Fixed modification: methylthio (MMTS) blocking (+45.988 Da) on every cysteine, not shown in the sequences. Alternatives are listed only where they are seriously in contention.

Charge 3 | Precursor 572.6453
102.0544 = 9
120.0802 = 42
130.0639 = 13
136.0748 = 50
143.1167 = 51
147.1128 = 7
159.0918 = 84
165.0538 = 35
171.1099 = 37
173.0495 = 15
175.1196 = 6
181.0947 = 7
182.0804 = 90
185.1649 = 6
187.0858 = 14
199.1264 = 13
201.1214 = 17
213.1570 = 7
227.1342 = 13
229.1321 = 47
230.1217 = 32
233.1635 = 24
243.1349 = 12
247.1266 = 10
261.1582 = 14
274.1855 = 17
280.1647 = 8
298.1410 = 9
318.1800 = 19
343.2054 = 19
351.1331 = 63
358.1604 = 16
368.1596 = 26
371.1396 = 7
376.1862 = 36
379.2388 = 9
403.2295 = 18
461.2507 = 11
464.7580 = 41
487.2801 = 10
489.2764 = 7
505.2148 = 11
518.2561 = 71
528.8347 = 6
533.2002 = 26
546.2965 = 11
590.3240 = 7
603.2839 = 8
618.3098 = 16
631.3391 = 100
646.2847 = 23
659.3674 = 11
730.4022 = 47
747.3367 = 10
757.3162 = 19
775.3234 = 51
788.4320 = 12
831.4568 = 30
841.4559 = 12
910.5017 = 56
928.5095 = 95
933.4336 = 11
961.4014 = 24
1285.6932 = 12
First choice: AVFLDLEPTVIDEVR
Confidence: confident, 99%
Modified residues: none; Elemental formula: C78H126N18O25; Monoisotopic mass: 1714.9142 Da; Precursor error: -0.0 ppm; Share of listed intensity explained: 48%; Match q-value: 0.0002; Stretches of unproven order: A1-V2, L4-D5
What each peak is:
- 102.0544: imm. E
- 120.0802: imm. F
- 143.1167: a_2
- 171.1099: b_2
- 175.1196: y_1
- 201.1214: internal-TV
- 233.1635: internal-FL-CO
- 243.1349: internal-LE
- 261.1582: internal-FL
- 274.1855: y_2
- 318.1800: b_3
- 358.1604: internal-DLE
- 376.1862: internal-FLD
- 403.2295: y_3
- 464.7580: y_8^2
- 518.2561: y_4
- 546.2965: b_5
- 631.3391: y_5
- 659.3674: b_6
- 730.4022: y_6
- 788.4320: b_7
- 831.4568: y_7
- 910.5017: y_8-H2O
- 928.5095: y_8

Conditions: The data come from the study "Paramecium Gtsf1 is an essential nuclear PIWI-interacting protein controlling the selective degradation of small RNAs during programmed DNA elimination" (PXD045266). The biological source of the sample is Paramecium triaurelia. Conditions of this sample: strain: 51; material: whole cells; time: about 1.5 h before onset of autogamy; extract: anti-FLAG immunoprecipitation. The sample was digested using trypsin. Analysis was carried out on LTQ Orbitrap Elite.